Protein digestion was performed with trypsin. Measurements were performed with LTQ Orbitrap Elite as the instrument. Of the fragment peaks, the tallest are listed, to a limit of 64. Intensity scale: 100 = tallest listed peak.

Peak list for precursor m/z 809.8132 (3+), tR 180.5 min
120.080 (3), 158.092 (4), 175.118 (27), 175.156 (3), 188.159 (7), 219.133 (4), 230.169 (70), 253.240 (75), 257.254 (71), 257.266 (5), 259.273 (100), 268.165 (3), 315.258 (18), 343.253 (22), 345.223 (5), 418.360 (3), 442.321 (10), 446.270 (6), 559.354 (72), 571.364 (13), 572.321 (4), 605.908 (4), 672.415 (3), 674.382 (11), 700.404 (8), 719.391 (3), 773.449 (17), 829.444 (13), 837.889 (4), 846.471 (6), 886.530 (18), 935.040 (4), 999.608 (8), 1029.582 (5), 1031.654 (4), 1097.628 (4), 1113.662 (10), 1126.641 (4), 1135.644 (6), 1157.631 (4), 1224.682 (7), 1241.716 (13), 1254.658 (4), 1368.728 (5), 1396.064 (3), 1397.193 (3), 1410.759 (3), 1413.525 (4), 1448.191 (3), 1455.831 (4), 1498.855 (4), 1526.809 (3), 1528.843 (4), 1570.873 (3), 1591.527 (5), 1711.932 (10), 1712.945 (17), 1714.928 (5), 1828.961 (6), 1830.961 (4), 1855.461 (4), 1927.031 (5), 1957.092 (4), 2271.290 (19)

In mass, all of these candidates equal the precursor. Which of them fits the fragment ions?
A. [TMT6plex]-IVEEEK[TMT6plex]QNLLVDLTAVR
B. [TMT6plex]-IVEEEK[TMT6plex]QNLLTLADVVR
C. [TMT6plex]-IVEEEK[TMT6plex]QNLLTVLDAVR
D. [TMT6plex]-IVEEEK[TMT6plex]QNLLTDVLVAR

A, sequence [TMT6plex]-IVEEEK[TMT6plex]QNLLVDLTAVR. Matched b and y ions stand at 16 for A, 12 for B, 13 for C and 13 for D.

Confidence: firm
Ions assigned: 158.092 y(1)-NH3+, 175.118 y(1)+, 230.169 tag ion, 315.258 a(1)+, 343.253 b(1)+, 345.223 y(3)+, 442.321 b(2)+, 446.270 y(4)+, 559.354 y(5)+, 571.364 b(3)+, 672.415 a(4)+, 674.382 y(6)+, 700.404 b(4)+, 773.449 y(7)+, 829.444 b(5)+, 886.530 y(8)+, 935.040 b(12)++, 999.608 y(9)+, 1113.662 y(10)+, 1224.682 y(11)-NH3+, 1241.716 y(11)+